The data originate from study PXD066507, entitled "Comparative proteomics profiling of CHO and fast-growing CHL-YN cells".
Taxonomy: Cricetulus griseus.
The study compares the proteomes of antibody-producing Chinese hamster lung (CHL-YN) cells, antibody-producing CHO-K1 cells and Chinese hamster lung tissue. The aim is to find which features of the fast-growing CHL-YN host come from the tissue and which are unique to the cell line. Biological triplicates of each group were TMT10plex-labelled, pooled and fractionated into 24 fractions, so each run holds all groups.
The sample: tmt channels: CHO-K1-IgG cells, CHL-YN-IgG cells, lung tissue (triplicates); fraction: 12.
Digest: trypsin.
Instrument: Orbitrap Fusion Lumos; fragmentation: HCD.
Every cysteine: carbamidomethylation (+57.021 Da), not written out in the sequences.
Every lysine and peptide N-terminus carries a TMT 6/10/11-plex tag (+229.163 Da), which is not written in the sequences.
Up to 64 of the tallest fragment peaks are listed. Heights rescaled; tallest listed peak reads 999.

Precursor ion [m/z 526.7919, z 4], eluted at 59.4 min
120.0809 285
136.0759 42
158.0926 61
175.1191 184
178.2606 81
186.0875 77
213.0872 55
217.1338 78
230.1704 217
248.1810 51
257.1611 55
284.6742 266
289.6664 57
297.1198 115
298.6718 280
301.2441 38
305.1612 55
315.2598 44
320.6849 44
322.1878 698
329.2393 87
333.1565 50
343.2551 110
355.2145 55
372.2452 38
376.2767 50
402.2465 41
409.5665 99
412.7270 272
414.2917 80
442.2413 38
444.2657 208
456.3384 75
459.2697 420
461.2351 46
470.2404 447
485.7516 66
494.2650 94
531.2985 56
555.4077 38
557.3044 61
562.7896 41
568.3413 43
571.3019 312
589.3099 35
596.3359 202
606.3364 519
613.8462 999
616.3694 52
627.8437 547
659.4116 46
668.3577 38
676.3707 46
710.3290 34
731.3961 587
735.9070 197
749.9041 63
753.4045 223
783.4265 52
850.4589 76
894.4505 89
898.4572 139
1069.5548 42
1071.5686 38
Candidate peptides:
  VDSHYRPGLPFFGQVR: 0.90
Modifications: only the fixed ones | Calculated mass: 2103.1217 Da | Error: +8.0 ppm | Matched intensity: 40% | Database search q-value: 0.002 | Source protein: PZP, alpha-2-macroglobulin like (LOC100761806, A0A8C2MXY6) | Protein positions: 351-366 | Species: Cricetulus griseus | Precursor neutral mass: 2103.138 Da | Stretches of unproven order: Y5-R6, P7-G8, Q14-V15
Fragment ions: imm. F (120.0809), imm. Y (136.0759), y1-NH3 (158.0926), y1 (175.1191), tag ion (230.1704), y2-NH3 (257.1611), a1 (301.2441), b1 (329.2393), internal FGQ (333.1565), y3 (402.2465), y4-NH3 (442.2413), b2 (444.2657), y4 (459.2697), b6-NH3 2+ (485.7516), b6 2+ (494.2650), b3 (531.2985), b8-NH3 2+ (562.7896), b8 2+ (571.3019), y5-NH3 (589.3099), y5 (606.3364), b9 2+ (627.8437), b4 (668.3577), b10 2+ (676.3707), b11 2+ (749.9041), y6 (753.4045), y7 (850.4589)